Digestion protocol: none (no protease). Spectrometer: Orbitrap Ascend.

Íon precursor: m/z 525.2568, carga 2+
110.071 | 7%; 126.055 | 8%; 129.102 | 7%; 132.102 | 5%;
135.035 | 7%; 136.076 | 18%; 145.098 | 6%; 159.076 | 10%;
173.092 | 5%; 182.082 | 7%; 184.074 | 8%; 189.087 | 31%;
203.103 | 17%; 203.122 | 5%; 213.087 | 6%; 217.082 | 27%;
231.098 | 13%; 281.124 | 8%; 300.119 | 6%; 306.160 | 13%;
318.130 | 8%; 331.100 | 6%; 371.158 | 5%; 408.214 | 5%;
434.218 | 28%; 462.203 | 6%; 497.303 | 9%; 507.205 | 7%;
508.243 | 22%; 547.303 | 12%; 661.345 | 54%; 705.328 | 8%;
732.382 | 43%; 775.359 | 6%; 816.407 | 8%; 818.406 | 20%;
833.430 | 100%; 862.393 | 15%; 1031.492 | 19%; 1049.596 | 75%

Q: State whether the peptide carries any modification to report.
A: No, none.

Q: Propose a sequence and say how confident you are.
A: SETANIQRM, 0.99

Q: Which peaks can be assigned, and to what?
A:
- y7+, 833.43
- y5+, 661.35
- y6+, 732.38
- a2+, 189.09
- y3+, 434.22
- b2+, 217.08
- int. ET-CO, 203.10
- int. ET, 231.10
- y2+, 306.16
- y4+, 547.30
- y7-NH3+, 816.41
- b3+, 318.13
- int. ET-H2O, 213.09
- int. TA-CO, 145.10
- b3-H2O+, 300.12
- y7-H2O++, 408.21
- b4-H2O+, 371.16
- int. TA, 173.09

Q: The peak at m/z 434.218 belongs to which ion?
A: You are looking at y3+ at m/z 434.218, which corresponds to the last 3 residues (QRM), charge 1+.

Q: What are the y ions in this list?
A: y2, y3, y4, y5, y6 and y7.

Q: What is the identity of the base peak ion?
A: The ion y7+ accounts for m/z 833.430: the last 7 residues (TANIQRM), charge 1+.

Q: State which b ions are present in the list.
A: b2 and b3.